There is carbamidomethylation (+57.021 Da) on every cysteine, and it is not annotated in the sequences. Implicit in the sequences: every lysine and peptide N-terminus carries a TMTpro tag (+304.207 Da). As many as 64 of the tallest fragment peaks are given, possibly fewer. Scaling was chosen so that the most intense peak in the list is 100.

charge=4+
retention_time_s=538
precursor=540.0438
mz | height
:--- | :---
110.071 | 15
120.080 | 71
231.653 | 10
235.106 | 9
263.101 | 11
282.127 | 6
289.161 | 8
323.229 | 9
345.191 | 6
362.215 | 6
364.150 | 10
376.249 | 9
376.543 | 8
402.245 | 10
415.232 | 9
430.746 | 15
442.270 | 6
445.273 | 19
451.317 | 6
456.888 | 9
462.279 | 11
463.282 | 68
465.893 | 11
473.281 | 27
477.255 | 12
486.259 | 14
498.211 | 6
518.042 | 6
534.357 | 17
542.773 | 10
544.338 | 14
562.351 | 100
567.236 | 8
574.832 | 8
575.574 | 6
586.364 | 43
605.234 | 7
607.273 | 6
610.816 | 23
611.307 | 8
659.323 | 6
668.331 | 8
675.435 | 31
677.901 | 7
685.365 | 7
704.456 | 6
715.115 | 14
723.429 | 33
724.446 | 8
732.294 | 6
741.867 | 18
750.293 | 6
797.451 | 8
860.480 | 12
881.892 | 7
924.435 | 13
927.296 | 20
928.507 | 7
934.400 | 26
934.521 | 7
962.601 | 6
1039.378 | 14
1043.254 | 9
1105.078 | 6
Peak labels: 289.161 y_2 +NR; 402.245 y_3 +L; 473.281 y_4 +A; 586.364 y_5 +L; 723.429 y_6 +H; 362.215 y_6^2; 860.480 y_7 +H; 430.746 y_7^2; 610.816 y_10^2 +TMQ; 668.331 y_11^2 +D; 741.867 y_12^2 +F; 376.249 b_1 +A; 463.282 b_2 +S; 562.351 b_3 +V; 675.435 b_4 +L; 486.259 y_8-17^2; 659.323 y_11-18^2; 445.273 b_2-18; 544.338 b_3-18; 534.357 a_3; 235.106 int. FD-28; 263.101 int. FD; 364.150 int. FDT; 498.211 int. TMQH; 110.071 Imm-H; 120.080 Imm-F
Rank 1: ASVLFDTMQHHLALNR - confident
Modifications: only the fixed ones; Calculated monoisotopic mass: 2156.1485 Da; Precursor mass error: -1.1 ppm; Matched intensity: 64%; Backbone bonds with an ion: 12 of 15; Species: Homo sapiens

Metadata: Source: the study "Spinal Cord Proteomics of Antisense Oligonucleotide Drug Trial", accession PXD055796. The sample is from Homo sapiens. The sample: run type: fraction series; material: spinal cord tissue; extract: high-pH reversed-phase peptide fraction; fraction: 25. Digestion protease: trypsin. For these measurements the instrument was Orbitrap Astral and fragmentation was done by HCD.